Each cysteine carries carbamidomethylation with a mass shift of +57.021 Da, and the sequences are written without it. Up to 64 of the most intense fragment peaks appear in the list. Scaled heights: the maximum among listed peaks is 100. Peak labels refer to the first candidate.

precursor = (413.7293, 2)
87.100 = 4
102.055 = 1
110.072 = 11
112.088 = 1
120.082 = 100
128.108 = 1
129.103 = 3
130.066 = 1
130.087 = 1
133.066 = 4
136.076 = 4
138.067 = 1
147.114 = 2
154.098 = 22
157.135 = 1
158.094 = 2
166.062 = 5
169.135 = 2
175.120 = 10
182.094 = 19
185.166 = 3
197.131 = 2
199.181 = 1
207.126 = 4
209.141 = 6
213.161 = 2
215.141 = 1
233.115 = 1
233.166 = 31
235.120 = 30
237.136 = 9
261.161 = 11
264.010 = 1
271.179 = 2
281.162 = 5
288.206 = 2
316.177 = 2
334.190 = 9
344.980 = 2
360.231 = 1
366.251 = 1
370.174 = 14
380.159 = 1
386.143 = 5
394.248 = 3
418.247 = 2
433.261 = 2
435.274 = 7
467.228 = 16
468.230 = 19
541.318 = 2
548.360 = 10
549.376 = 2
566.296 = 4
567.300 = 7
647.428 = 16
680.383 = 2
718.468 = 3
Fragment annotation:
mz,ion
233.12,y2 +VD
370.17,y3 +H
467.23,y4 +P
566.30,y5 +V
261.16,b2 +FL
360.23,b3 +V
233.17,a2
169.14,int VP-CO
185.17,int LV-CO
197.13,int VP
207.13,int PH-CO
209.14,int HV-CO
213.16,int LV
235.12,int PH
237.14,int HV
334.19,int VPH
433.26,int VPHV
110.07,imm(H)
120.08,imm(F)
Interpretation: FLVPHVD
Match confidence: 25%
Neutral mass: 825.444 Da

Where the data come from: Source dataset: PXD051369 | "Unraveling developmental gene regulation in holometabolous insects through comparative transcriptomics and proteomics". The origin of the sample is Bombyx mori. The sample: material: whole animal; time: egg, freshly laid (white); stage: egg. The protease used was trypsin. Spectra from Orbitrap Exploris 480, fragmentation method HCD.